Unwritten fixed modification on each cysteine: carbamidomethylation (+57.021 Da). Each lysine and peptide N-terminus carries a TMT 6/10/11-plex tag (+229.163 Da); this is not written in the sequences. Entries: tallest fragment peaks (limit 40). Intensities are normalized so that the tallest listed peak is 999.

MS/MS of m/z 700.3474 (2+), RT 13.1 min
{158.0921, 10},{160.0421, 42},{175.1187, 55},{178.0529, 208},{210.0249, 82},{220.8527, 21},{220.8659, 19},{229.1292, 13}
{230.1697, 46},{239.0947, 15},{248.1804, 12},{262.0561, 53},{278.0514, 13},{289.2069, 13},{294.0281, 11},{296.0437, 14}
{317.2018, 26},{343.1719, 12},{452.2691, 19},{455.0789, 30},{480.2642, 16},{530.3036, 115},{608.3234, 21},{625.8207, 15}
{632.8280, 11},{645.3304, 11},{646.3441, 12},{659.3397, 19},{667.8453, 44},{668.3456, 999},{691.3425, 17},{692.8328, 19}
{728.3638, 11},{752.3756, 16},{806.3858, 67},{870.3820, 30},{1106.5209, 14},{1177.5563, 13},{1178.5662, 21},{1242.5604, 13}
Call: SYQM[Oxidation]DVANAR
Confidence in the match: very strong, 99%
PTMs: oxidation on M4
Formula: C55[13C]4H95N16[15N]O20S
Monoisotopic mass: 1398.6765 Da
Precursor error: +2.7 ppm
Intensity explained: 67%
Bonds covered: 6 of 9
Organism: Oceanidesulfovibrio marinus
Neutral mass: 1398.680 Da
Fragment annotation:
y1-17 158.0921
y1 175.1187
y2-17 229.1292
cleaved tag 230.1697
a1 289.2069
b1 317.2018
y3-17 343.1719
a2 452.2691
b2 480.2642
y5 530.3036
b3 608.3234
y6 645.3304
p-64(2+) 668.3456
p-18(2+) 691.3425
y7-64 728.3638
b5-64 806.3858
b5 870.3820

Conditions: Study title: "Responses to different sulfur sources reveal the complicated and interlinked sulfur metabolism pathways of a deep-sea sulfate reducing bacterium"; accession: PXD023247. The sample was taken from Oceanidesulfovibrio marinus. Sample details: run type: fraction series; strain: CS1; material: cells. Digestion protease: trypsin. Recorded with HCD fragmentation (instrument: Q Exactive Plus).